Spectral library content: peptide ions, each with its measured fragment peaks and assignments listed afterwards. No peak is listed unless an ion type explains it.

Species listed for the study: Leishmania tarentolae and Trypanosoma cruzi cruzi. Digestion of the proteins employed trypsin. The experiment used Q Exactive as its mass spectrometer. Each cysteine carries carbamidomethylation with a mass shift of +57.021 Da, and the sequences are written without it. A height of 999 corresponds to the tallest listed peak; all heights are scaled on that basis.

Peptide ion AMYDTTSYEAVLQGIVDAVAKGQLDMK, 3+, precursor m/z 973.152
203.085 386 b_2
278.152 408 y_2
279.097 254 internal YD
362.136 264 internal YDT-18
380.146 235 internal YDT
691.344 561 y_6
722.898 232 y_14(2+)
819.444 285 y_7
843.462 378 y_16(2+)
890.474 463 y_8
989.541 323 y_9
1060.583 422 y_10
1118.090 240 y_21(2+)
1168.605 225 y_22(2+)
1175.616 503 y_11
1219.114 216 y_23(2+)
1274.700 674 y_12
1276.650 364 y_24(2+)
1444.773 999 y_14
1555.800 368 y_15-17
1572.845 457 y_15
1685.922 663 y_16
Conf.: confident, 99%

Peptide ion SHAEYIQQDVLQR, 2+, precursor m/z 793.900
110.072 104 Imm-H
175.119 107 y_1
197.103 124 a_2
207.088 34 b_2-18
209.103 46 internal HA
225.098 999 b_2
278.124 45 b_3-18
286.150 19 y_2-17
296.135 393 b_3
303.177 43 y_2
338.147 19 internal HAE
364.152 17 internal AEY
397.184 52 a_4
407.167 27 b_4-18
416.260 64 y_3
425.178 209 b_4
515.331 120 y_4
560.247 56 a_5
588.243 145 b_5
630.359 57 y_5
673.332 27 y_11-17(2+)
701.325 90 b_6
758.413 75 y_6
869.455 41 y_7-17
886.477 251 y_7
999.559 182 y_8
1072.465 33 b_9
1162.622 208 y_9
1171.553 22 b_10
1273.650 19 y_10-18
1291.663 251 y_10
1345.677 23 y_11-17
1362.704 466 y_11
Conf.: confident, 99%

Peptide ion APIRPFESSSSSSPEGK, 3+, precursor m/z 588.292
129.102 220 y_1-18
141.101 387 a_2
147.076 185 internal SS-28
157.061 245 internal SS-18
169.097 155 b_2
175.071 279 internal SS
204.133 588 y_2
227.103 204 internal PE
333.175 183 y_3
406.223 158 b_7(2+)
430.227 999 y_4
438.280 245 b_4
517.261 443 y_5
604.288 604 y_6
682.397 195 b_6
691.320 608 y_7
740.403 209 internal PIRPFE
778.354 601 y_8
783.445 139 a_7
811.446 352 b_7
865.382 188 y_9
952.412 232 y_10
Conf.: confident, 99%

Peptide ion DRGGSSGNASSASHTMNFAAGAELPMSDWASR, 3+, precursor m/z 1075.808
519.267 356 y_4
636.271 116 b_14(2+)
677.792 134 b_15-18(2+)
686.796 265 b_15(2+)
721.327 62 y_6
743.311 75 b_16-18(2+)
752.315 103 b_16(2+)
802.342 70 b_9
809.338 344 b_17(2+)
882.872 333 b_18(2+)
889.373 72 b_10
909.880 90 b_19-17(2+)
918.391 385 b_19(2+)
949.420 999 y_8
953.909 290 b_20(2+)
982.419 112 b_21(2+)
1017.940 102 b_22(2+)
1047.448 162 b_12
1062.503 305 y_9
1069.803 90 prec-18(3+)
1082.461 278 b_23(2+)
1116.470 68 b_13-18
1134.476 234 b_13
1139.001 156 b_24(2+)
1191.544 285 y_10
1262.581 177 y_11
1271.534 108 b_14
1319.605 684 y_12
1390.643 608 y_13
1461.679 450 y_14
1608.750 162 y_15
1722.791 202 y_16
1853.840 143 y_17
Conf.: confident, 99%